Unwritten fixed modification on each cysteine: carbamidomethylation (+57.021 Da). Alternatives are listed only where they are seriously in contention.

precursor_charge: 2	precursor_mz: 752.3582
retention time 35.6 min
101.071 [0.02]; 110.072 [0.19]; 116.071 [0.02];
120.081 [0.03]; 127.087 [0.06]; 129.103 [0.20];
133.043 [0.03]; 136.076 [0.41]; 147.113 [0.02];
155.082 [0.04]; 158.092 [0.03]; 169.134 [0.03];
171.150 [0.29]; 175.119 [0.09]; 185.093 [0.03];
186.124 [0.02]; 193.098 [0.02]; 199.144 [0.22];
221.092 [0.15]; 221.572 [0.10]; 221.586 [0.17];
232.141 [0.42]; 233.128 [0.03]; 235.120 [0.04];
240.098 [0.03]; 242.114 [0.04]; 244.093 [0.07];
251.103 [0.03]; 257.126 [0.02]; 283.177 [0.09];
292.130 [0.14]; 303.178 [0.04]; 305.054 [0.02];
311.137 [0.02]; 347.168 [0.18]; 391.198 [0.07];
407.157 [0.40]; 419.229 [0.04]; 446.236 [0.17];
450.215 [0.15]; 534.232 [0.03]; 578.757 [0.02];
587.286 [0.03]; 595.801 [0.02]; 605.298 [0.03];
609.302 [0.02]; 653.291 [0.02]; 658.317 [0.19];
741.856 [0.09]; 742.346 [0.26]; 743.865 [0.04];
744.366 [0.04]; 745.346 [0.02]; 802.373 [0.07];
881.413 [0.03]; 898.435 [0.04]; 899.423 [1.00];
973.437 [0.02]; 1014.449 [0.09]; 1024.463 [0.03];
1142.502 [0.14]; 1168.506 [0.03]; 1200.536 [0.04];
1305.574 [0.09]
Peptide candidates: {"VVYGADPGSPDVN(deam)GR": "very high, 99%"}
Formula: C64H98N18O24; Cleavages seen: 12 of 14; Source protein: ARF GTPase-activating protein GIT1 (GIT1, Q9Y2X7); Precursor neutral mass: 1502.702 Da
Explained peaks: {"127.09": "int. PG-CO", "136.08": "immonium Y", "155.08": "int. PG", "158.09": "y1-NH3", "171.15": "a2", "175.12": "y1", "185.09": "int. SP", "193.10": "int. YG-CO", "199.14": "b2", "221.09": "int. YG", "232.14": "y2", "242.11": "int. PGS", "244.09": "int. GAD", "292.13": "int. YGA", "347.17": "y3", "391.20": "int. VYGA", "407.16": "int. YGAD", "419.23": "b4", "446.24": "y4", "450.22": "y9(2+)", "587.29": "b6-H2O", "605.30": "b6", "653.29": "y13(2+)", "658.32": "y6", "745.35": "y7", "802.37": "y8", "881.41": "y9-H2O", "899.42": "y9", "1014.45": "y10", "1142.50": "y12", "1305.57": "y13"}

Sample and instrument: The sample comes from Homo sapiens. Fragmentation technique: HCD.